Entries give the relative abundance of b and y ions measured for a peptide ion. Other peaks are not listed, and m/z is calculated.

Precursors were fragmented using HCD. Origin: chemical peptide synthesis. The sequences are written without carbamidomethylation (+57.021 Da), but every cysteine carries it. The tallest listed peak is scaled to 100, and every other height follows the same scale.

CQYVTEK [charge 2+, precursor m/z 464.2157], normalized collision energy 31
147.113 73 y1
238.639 1 y4^2
276.155 25 y2
289.096 62 b2
320.171 2 y5^2
377.203 91 y3
384.200 1 y6^2
452.160 32 b3
476.271 33 y4
551.228 6 b4
639.335 100 y5
652.276 3 b5
767.393 15 y6

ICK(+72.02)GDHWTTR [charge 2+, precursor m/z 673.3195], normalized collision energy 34
175.119 46 y1
276.167 9 y2
350.680 4 y5^2
377.214 25 y3
408.193 3 y6^2
436.704 4 y7^2
531.260 7 b4
536.762 34 y8^2
563.294 37 y4
700.353 67 y5
815.379 18 y6
872.401 100 y7
1072.517 85 y8

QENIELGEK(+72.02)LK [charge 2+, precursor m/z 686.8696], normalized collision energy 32
147.113 100 y1
258.108 33 b2
260.197 80 y2
323.692 1 y5^2
372.151 14 b3
485.235 13 b4
501.298 1 y8^2
614.278 1 b5
646.377 35 y5
759.461 38 y6
888.504 39 y7
1001.588 10 y8
1115.631 13 y9
1226.626 1 b10
1244.673 4 y10